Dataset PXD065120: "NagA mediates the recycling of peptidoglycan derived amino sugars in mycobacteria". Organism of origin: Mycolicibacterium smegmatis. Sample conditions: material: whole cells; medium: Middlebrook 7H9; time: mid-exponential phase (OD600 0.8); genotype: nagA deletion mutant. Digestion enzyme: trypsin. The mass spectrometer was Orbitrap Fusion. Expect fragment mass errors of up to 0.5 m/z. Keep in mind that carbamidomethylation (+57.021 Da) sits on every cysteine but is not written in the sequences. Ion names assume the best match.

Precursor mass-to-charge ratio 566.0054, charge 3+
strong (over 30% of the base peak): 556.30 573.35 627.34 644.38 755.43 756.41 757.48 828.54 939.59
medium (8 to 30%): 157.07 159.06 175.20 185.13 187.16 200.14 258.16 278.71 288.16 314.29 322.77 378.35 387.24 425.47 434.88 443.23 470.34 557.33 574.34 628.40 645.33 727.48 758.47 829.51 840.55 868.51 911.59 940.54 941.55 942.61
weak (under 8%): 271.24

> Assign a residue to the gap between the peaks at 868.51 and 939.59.
Subtraction gives 71.08, which matches the residue mass of alanine (A) (71.04).

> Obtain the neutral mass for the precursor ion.
Result 1694.994 Da; calc: (m/z − 1.00728) × 3.

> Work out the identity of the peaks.
755.43 = b7; 644.38 = y5; 757.48 = y6; 828.54 = y7; 573.35 = y4; 556.30 = b5; 627.34 = b6 or y11++; 939.59 = b9; 756.41 = b7 isotope; 314.29 = b6++ or a3; 434.88 = b8++; 645.33 = y5 isotope; 758.47 = y6 isotope; 175.20 = y1; 443.23 = b4; 941.55 = y8; 278.71 = b5++; 378.35 = b7++; 829.51 = y7 isotope; 387.24 = y3; 574.34 = y4 isotope; 868.51 = b8; 159.06 = imm W; 157.07 = y1-H2O; 942.61 = y8 isotope; 557.33 = b5 isotope; 470.34 = b9++; 940.54 = b9 isotope; 288.16 = y2; 322.77 = y5++; 271.24 = y2-NH3

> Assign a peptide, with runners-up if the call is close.
1) RGQTLAQLALAWVLR | 0.99

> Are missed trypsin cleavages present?
1, on the C-terminal side of R1.

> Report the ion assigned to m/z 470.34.
The signal at m/z 470.34 is annotated b9++: the first 9 residues (RGQTLAQLA), charge 2+.

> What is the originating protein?
Oxidoreductase, aldo/keto reductase family (MSMEI_6564, I7FNY1), residues 287 to 301.